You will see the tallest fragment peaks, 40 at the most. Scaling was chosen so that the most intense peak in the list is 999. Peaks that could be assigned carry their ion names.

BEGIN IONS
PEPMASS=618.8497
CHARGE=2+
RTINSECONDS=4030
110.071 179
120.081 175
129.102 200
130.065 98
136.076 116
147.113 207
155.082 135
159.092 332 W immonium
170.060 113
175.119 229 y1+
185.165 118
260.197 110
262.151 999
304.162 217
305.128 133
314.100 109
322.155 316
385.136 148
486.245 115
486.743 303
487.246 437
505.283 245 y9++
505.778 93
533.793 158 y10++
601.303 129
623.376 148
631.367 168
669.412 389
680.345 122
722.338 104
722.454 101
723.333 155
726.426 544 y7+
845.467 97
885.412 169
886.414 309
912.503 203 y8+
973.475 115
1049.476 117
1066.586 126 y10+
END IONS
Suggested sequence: VAGPWGPGLVQR (confident, 99%)
Modified residues: none | Elemental formula: C57H89N17O14 | Monoisotopic mass: 1235.6775 Da | Error: +5.9 ppm | Bond coverage: 5 of 11 | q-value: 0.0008 | Source protein: (Lyso)-N-acylphosphatidylethanolamine lipase (Abhd4, A0A8I6ADA8) | Organism: Rattus norvegicus | Order not shown by the fragments: V1-A2, G6-Q11

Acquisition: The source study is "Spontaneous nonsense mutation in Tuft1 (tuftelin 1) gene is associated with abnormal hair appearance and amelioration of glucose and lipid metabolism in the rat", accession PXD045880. Sample: Rattus norvegicus. Sample conditions: strain: BXH6 recombinant inbred; material: liver; genotype: wild type. Protein digestion was performed with trypsin. How were the spectra acquired? On Orbitrap Exploris 480, using HCD.